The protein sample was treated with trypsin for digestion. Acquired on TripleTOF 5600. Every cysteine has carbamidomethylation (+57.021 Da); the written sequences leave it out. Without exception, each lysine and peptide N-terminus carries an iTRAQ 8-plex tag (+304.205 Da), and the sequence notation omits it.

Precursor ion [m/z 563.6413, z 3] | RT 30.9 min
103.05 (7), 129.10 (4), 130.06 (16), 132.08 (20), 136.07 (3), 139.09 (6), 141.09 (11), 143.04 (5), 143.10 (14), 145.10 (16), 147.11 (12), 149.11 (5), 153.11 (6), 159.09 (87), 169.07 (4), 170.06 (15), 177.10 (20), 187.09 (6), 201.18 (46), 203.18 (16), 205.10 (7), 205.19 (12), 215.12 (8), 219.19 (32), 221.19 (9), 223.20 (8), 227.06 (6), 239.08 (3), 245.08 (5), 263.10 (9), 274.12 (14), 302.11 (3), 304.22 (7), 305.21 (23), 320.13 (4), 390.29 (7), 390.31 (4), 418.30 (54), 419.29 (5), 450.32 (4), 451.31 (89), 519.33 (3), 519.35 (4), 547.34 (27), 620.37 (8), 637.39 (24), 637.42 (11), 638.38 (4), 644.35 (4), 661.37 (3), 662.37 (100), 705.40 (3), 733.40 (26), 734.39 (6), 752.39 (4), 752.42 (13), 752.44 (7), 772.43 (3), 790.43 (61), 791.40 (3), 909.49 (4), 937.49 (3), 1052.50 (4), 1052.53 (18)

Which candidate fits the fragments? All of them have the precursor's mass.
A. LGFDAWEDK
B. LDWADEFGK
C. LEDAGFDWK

C: LEDAGFDWK. Tally of matched b and y ions: 2 for A, 3 for B and 10 for C.

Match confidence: confident, 99%
Marked peaks: 159.09 -> W immonium | 177.10 -> internal GF-28 | 205.10 -> internal GF | 227.06 -> internal ED-18 | 245.08 -> internal ED | 263.10 -> internal FD | 274.12 -> internal DW-28 | 302.11 -> internal DW | 305.21 -> tag ion | 418.30 -> b1 | 451.31 -> y1 | 519.35 -> a2 | 547.34 -> b2 | 620.37 -> y2-17 | 637.39 -> y2 | 644.35 -> b3-18 | 662.37 -> b3 | 733.40 -> b4 | 752.42 -> y3 | 772.43 -> b5-18 | 790.43 -> b5 | 937.49 -> b6 | 1052.53 -> b7